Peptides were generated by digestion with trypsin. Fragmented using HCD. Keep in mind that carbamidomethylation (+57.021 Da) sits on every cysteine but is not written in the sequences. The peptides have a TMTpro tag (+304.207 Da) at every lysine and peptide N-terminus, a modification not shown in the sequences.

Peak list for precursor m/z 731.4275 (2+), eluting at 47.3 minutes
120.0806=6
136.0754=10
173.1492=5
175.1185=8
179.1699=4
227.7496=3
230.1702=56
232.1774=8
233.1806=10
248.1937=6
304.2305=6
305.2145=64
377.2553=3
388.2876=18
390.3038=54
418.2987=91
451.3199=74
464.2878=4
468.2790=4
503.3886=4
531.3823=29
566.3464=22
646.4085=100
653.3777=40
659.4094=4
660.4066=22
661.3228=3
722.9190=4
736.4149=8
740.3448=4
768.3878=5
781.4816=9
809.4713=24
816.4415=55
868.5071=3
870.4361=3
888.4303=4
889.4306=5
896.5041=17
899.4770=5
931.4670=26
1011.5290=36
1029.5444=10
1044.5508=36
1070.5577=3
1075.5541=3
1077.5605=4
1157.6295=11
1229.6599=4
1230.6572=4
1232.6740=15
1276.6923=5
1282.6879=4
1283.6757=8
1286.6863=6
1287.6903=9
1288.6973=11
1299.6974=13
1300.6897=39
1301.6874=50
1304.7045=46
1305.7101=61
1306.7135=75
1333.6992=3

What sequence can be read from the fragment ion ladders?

In neutral form, the 2+ precursor at m/z 731.4275 has a mass of 1460.840 Da.

y ions, from the C-terminus, starting at water plus a proton (19.018):
y1 451.3199: +432.3021 = K(+304.21)
y2 566.3464: +115.0265 = D
y3 653.3777: +87.0313 = S
y4 816.4415: +163.0638 = Y
y5 931.4670: +115.0255 = D
y6 1044.5508: +113.0838 = L/I
From the final y ion to the full peptide (MH+): 417.30 = L/I with the terminal +304.21

b-ion ladder, read starting at the N-terminus, from a single proton (1.007):
b1 418.2987: +417.2914 = L/I with the terminal +304.21
b2 531.3823: +113.0836 = L/I
b3 646.4085: +115.0262 = D
b4 809.4713: +163.0628 = Y
b5 896.5041: +87.0328 = S
b6 1011.5290: +115.0249 = D
Delta (MH+ - H2O - last b): 432.31 = K(+304.21)

The matched peptide reads ILDYSDK and has a calculated mass of 1460.837 Da. Note that the steps do not separate L from I.

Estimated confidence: near certain, 99%
Identified fragments: 136.08 [imm(Y)], 305.21 [whole tag], 390.30 [a1], 418.30 [b1], 451.32 [y1], 503.39 [a2], 531.38 [b2], 566.35 [y2], 646.41 [b3], 653.38 [y3], 781.48 [a4], 809.47 [b4], 816.44 [y4], 868.51 [a5], 896.50 [b5], 931.47 [y5], 1011.53 [b6], 1044.55 [y6]
Probably co-isolated: STVSGYFLAGR/2 at m/z 731.40, with 175.12 [y1], 736.41 [b5], 899.48 [b6], 1070.56 [y10], 1287.69 [b10]